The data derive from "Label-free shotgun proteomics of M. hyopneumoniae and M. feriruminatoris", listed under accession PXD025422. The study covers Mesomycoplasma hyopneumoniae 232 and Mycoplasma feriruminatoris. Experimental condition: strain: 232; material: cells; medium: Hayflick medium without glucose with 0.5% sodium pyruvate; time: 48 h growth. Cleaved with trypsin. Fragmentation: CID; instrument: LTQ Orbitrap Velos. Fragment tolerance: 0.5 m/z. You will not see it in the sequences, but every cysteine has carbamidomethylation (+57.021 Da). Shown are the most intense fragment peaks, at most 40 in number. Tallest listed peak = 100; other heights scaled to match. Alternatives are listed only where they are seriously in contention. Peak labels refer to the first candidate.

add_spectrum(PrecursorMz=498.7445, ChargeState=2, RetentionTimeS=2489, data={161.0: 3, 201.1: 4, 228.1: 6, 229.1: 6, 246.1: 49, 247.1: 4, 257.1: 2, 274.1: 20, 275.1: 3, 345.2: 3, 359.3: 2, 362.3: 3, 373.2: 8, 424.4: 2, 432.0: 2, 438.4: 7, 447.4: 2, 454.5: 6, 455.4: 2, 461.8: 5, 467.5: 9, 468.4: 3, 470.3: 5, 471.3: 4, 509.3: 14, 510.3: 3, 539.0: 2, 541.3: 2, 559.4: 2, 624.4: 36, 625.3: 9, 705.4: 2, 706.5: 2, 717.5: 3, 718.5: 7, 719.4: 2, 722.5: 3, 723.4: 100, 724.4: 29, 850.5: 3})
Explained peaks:
- 438.4: y3 +YQK
- 509.3: y4 +A
- 624.4: y5 +D
- 723.4: y6 +V
- 362.3: y6++
- 274.1: b2 +CI
- 373.2: b3 +V
- 559.4: b5 +DA
- 850.5: b7 +YQ
- 470.3: b4-H2O
- 541.3: b5-H2O
- 246.1: a2
- 345.2: a3
- 510.3: y4 M+1
- 625.3: y5 M+1
- 724.4: y6 M+1
Proposed sequence: CIVDAYQK (very strong, 99%)
Modifications: only the fixed ones | Mass error: -0.2 ppm | Share of listed intensity explained: 78% | Cleavages seen: 5 of 7 | Observed mass: 995.474 Da | Order taken from the database: C1-I2, Y6-Q7